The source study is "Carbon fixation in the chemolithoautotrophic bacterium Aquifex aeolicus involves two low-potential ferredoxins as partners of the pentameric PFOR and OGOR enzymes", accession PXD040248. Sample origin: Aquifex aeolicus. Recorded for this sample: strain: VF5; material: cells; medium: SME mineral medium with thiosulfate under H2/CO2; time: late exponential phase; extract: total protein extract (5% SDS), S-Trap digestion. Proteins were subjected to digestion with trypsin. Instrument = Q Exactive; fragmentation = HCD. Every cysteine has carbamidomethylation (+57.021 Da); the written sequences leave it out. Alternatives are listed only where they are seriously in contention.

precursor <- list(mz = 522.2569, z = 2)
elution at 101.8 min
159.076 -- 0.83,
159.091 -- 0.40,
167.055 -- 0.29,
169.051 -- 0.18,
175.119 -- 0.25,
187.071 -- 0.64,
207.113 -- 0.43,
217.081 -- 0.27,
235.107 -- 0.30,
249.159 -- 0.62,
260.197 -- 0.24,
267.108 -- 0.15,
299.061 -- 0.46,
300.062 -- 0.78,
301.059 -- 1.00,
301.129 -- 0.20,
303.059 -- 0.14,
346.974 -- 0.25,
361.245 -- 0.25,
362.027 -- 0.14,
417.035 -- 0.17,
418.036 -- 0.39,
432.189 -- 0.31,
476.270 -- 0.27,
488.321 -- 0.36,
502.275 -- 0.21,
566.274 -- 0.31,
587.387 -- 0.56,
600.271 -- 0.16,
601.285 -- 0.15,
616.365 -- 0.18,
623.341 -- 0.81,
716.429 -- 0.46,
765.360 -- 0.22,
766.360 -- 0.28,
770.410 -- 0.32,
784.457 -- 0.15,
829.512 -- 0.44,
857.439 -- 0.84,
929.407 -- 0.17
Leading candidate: GESFFDTLK, confident, 99%
Modified residues: none; Theoretical neutral mass: 1042.4971 Da; Intensity explained: 29%; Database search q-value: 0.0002; From protein: Aspartate carbamoyltransferase catalytic subunit (pyrB, O66726); Position in protein: 76-84; Organism: Aquifex aeolicus; Order taken from the database: G1-E2, L8-K9
Assignments: 857.439 -> y7 | 159.076 -> a2 | 623.341 -> y5 | 187.071 -> b2 | 770.410 -> y6 | 476.270 -> y4 | 361.245 -> y3 | 260.197 -> y2